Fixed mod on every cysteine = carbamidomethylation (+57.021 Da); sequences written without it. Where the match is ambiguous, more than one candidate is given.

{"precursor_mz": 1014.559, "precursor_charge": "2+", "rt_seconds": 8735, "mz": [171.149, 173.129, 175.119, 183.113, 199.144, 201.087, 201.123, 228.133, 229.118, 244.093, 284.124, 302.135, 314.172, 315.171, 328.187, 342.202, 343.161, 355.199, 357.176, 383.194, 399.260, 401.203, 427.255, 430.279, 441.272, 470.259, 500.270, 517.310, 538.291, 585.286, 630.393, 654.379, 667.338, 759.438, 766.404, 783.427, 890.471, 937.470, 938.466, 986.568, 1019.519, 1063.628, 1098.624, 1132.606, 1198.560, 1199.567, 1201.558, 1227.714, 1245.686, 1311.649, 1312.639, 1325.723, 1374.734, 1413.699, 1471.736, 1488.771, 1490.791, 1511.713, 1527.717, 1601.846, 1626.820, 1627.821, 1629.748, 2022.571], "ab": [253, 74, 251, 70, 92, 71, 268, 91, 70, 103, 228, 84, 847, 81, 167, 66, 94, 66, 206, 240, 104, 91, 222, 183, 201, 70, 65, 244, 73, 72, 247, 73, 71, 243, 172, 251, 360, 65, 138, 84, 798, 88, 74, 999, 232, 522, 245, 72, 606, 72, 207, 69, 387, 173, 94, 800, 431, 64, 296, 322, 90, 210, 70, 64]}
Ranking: {"VVDLLNEIIEMEISGVVR": "secure"}
Chemical formula: C89H154N22O29S
Matched intensity: 67%
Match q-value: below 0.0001
Source protein: Bacterioferritin (B9G79_11270, A0A1Z3N9G4)
Position in protein: 8-25
Protein's organism: Bdellovibrio bacteriovorus
Neutral mass: 2027.103 Da
Residues whose order the peaks leave open: G15-V17
Fragment ions:
171.149,a2
173.129,int(IS-CO)
175.119,y1
183.113,int(IS-H2O)
199.144,b2
201.123,int(IS)
228.133,int(LN)
229.118,int(DL)
244.093,int(NE)
314.172,b3
328.187,int(VDL)
342.202,int(DLL)
357.176,int(LNE)
399.260,a4
427.255,b4
430.279,y4
441.272,int(VDLL)
470.259,int(LLNE)
517.310,y5
630.393,y6
654.379,b6
759.438,y7
766.404,b7-NH3
783.427,b7
890.471,y8
1019.519,y9
1132.606,y10
1245.686,y11
1374.734,y12
1471.736,y13-NH3
1488.771,y13
1601.846,y14

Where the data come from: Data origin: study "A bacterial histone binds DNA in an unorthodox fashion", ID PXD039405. Experimental condition: organism: Bdellovibrio bacteriovorus; material: cells; extract: whole cell extract; method: Q Exactive, HCD, 120 min gradient. Protease used: trypsin. Fragment ions were generated by HCD.